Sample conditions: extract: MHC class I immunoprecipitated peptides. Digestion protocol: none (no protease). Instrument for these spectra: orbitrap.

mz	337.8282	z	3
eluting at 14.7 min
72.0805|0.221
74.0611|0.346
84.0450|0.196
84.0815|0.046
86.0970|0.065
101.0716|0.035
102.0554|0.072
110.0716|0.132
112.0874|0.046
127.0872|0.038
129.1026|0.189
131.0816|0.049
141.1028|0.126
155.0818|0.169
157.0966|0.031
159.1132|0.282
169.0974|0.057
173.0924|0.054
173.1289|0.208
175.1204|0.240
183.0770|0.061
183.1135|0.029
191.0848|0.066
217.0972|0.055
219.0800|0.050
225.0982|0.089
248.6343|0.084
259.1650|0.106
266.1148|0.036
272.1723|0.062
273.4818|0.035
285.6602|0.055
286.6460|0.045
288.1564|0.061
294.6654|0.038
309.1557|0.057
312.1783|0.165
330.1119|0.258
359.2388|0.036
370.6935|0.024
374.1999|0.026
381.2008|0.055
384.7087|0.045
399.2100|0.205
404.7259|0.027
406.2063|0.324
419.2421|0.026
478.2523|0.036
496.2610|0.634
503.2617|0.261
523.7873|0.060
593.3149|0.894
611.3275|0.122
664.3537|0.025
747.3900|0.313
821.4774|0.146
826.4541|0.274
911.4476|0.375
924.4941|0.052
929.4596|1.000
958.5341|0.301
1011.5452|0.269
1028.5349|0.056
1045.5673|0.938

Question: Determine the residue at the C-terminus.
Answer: Arginine, symbol R.

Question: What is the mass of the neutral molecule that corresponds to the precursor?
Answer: 1010.463 Da, i.e. (m/z − 1.00728) × 3.

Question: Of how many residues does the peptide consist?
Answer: It has 9 residues.

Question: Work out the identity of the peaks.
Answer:
* 175.1204 = y1+ +R
* 312.1783 = y2+ +H
* 399.2100 = y3+ +S
* 496.2610 = y4+ +P
* 248.6343 = y4++
* 593.3149 = y5+ +P
* 664.3537 = y6+ +A
* 381.2008 = y3-H2O+
* 478.2523 = y4-H2O+
* 288.1564 = y5-H2O++
* 747.3900 = y7-CH4SO+
* 183.0770 = b2-H2O+
* 330.1119 = b3-H2O+
* 102.0554 = a1+
* 173.0924 = a2+
* 84.0450 = E-H2O immonium
* 110.0716 = H immonium
* 112.0874 = R-NH3 immonium

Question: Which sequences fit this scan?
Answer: EAM[Oxidation]APPSHR 99%

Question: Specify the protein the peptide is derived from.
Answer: Proline-, glutamic acid- and leucine-rich protein 1 (PELP1, Q8IZL8), residues 503 to 511.

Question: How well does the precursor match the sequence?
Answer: Calculated m/z 337.8274 implies an error of +2.4 ppm.

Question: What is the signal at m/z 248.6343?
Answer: For m/z 248.6343, the assignment is y4++: the last 4 residues (PSHR), charge 2+.

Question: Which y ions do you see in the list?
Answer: y1, y2, y3, y4, y5 and y6.